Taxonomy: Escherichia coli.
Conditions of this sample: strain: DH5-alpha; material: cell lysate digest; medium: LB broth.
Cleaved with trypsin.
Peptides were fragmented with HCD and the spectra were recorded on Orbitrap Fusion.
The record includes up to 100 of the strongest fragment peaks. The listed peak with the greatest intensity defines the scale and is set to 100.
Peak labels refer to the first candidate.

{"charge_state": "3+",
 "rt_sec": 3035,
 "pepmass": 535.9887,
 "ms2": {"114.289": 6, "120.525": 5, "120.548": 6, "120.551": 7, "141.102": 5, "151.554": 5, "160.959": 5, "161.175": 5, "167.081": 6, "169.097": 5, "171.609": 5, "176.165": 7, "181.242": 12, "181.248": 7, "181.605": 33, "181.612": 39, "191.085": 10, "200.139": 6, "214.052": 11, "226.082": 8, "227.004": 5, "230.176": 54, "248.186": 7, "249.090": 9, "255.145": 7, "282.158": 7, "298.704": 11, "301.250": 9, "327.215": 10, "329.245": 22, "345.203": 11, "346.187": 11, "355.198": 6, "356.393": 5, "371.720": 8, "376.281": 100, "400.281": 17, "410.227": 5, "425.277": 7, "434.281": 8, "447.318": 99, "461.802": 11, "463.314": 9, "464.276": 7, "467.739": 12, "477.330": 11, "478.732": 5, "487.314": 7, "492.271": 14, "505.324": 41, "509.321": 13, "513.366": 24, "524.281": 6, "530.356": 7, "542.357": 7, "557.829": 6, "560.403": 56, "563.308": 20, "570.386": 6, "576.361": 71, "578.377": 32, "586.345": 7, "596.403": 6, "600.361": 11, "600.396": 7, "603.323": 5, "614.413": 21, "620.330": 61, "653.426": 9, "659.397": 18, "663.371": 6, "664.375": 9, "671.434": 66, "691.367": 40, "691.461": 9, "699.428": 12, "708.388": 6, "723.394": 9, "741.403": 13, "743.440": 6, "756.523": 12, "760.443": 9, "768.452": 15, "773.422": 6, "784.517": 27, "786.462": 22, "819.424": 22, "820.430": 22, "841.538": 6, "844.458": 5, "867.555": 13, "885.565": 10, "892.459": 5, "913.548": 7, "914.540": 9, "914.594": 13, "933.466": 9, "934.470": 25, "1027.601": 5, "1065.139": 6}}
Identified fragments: 376.281 (y1 +K(tmt)), 447.318 (y2 +A), 560.403 (y3 +L), 345.203 (b1 +(tmt)-D), 492.271 (b2 +F), 563.308 (b3 +A), 620.330 (b4 +G), 691.367 (b5 +A), 819.424 (b6 +Q), 933.466 (b7 +N), 464.276 (a2), 663.371 (a5), 820.430 (b6 M+1)
Possible sequences:
1. (tmt)-DFAGAQNLLAK(tmt) (very high, 99%)
PTMs: a TMT 6/10/11-plex tag on the N-terminus and a TMT 6/10/11-plex tag on K11
Monoisotopic mass: 1604.9292 Da
Error: +9.4 ppm
Bond coverage: 10 of 10
From protein: Penicillin-binding protein activator LpoA (lpoA, P45464)
Residues: 114-124
Order not fixed by the main ion series: none